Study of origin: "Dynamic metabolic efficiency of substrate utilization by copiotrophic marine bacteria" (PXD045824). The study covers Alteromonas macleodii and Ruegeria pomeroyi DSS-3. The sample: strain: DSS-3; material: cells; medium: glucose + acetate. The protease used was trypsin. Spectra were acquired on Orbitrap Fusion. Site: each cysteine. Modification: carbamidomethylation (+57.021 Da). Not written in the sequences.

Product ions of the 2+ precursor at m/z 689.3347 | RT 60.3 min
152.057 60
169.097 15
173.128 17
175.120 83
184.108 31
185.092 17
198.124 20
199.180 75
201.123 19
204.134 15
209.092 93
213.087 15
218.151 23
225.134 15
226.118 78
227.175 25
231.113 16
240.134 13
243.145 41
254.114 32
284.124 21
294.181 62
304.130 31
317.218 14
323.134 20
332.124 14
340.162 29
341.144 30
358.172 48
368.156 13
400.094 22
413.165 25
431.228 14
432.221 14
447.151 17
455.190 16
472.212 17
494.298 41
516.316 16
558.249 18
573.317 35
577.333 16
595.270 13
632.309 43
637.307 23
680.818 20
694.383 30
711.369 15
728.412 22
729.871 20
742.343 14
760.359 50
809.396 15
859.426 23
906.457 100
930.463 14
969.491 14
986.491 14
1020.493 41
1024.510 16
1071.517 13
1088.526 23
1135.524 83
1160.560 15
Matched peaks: y2 at 294.181, y4 at 494.298, y6 at 694.383, y7 at 809.396, y8 at 906.457, y9 at 1020.493, y10 at 1135.524, y11++ at 632.309, b2 at 243.145, b3 at 358.172, b4 at 472.212, b2-H2O at 225.134, b2-NH3 at 226.118, b3-H2O at 340.162, b3-NH3 at 341.144, b4-NH3 at 455.190, precursor-NH3++ at 680.818, internal PDA at 284.124, internal PDAE at 413.165
Candidate sequences:
1. NKDNPDAESLFK 99%
Mods: none
Precursor mass error: -1.7 ppm
Matched intensity: 41%
Bond coverage: 8 of 11
Source protein: Chaperone protein DnaJ (dnaJ, Q5LWJ5)
Organism: Ruegeria pomeroyi
Precursor neutral mass: 1376.655 Da
Order taken from the database: A7-E8, S9-L10, F11-K12